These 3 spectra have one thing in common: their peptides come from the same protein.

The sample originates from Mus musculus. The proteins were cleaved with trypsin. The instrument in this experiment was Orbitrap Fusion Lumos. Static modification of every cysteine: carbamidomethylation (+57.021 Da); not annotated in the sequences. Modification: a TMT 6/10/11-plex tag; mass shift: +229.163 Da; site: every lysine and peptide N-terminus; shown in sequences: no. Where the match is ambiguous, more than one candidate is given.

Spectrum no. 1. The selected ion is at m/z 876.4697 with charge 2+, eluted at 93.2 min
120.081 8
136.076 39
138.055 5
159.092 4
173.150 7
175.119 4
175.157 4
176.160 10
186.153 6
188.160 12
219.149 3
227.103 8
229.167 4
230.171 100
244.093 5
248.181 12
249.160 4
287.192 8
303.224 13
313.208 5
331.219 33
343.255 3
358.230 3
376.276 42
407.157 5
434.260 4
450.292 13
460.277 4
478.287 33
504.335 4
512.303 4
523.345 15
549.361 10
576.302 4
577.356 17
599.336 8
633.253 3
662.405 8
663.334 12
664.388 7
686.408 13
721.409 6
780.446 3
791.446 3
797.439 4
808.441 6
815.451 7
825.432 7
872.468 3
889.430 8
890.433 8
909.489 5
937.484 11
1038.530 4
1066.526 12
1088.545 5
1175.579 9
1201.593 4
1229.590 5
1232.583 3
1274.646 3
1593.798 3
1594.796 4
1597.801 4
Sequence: TFVSGSEEYFK, probability 99%
Interpreted peaks:
immonium F 120.081
immonium Y 136.076
whole tag 230.171
a1 303.224
b1 331.219
y1 376.276
a2 450.292
b2-H2O 460.277
b2 478.287
y2 523.345
a3 549.361
b3 577.356
b4 664.388
y3 686.408
b5 721.409
a6 780.446
y4-H2O 797.439
b6 808.441
y4 815.451
a7 909.489
b7 937.484
a8 1038.530
b8 1066.526
y7 1088.545
y8 1175.579
a9 1201.593
b9 1229.590
y9 1274.646

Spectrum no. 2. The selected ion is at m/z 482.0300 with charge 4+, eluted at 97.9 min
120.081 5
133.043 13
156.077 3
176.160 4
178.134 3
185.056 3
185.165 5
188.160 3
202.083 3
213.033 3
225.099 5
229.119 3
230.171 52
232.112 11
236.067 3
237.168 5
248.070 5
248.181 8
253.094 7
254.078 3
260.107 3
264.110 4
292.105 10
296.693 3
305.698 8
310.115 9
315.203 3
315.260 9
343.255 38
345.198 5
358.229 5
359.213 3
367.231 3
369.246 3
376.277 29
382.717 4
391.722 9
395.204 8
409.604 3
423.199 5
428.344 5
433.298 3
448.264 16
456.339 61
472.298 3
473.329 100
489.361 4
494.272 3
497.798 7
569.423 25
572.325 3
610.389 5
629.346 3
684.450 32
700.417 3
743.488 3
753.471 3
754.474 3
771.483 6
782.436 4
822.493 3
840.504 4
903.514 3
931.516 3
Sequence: LLLDSCVIGDHPK, probability 99%
Interpreted peaks:
immonium C(cam) 133.043
internal DH-CO 225.099
internal LD 229.119
whole tag 230.171
internal CV-CO 232.112
y2^2+ 237.168
internal SC 248.070
internal DH 253.094
internal CV 260.107
y3^2+ 305.698
internal GDH 310.115
a1 315.260
b1 343.255
y1 376.277
y5-H2O^2+ 382.717
y5^2+ 391.722
internal IGDH 423.199
a2 428.344
y6^2+ 448.264
b2 456.339
y2 473.329
y7^2+ 497.798
b3 569.423
y3 610.389
b4 684.450
a5 743.488
b5-H2O 753.471
b5 771.483
y5 782.436
a6 903.514
b6 931.516

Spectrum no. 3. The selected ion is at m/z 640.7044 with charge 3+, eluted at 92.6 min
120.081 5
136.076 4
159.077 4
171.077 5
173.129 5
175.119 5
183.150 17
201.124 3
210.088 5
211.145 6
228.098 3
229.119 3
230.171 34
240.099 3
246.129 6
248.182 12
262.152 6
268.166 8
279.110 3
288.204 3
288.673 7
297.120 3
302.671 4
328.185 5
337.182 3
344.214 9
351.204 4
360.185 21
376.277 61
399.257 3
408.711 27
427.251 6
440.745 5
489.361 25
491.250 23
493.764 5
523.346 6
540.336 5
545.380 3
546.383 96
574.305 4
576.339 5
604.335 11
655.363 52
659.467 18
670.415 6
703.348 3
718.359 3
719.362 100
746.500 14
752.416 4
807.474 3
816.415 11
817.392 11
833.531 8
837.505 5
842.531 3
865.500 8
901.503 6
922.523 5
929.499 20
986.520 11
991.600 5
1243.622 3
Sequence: NM[+15.9949]IDPLGTSSLGLK, probability 99%
Interpreted peaks:
internal GT 159.077
internal SL-CO 173.129
internal PL-CO 183.150
internal SL 201.124
internal PL 211.145
internal ID 229.119
whole tag 230.171
internal PLG 268.166
b1 344.214
y1 376.277
b2-CH4SO 427.251
y2 489.361
b2 491.250
b3-CH4SO 540.336
y3 546.383
a3 576.339
b3 604.335
b4-CH4SO 655.363
y4 659.467
b4 719.362
y5 746.500
b5-CH4SO 752.416
b5 816.415
y6 833.531
b6-CH4SO 865.500
a6 901.503
b7-CH4SO 922.523
b6 929.499
b7 986.520
y8 991.600
b10-H2O 1243.622

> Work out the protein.
Sodium- and chloride-dependent glycine transporter 2 (Slc6a5, Q761V0).

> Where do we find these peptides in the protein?
LLLDSCVIGDHPK (328-340), TFVSGSEEYFK (368-378), NMIDPLGTSSLGLK (774-787).

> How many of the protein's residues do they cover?
The coverage comes to 38 of 799 residues, or 5%.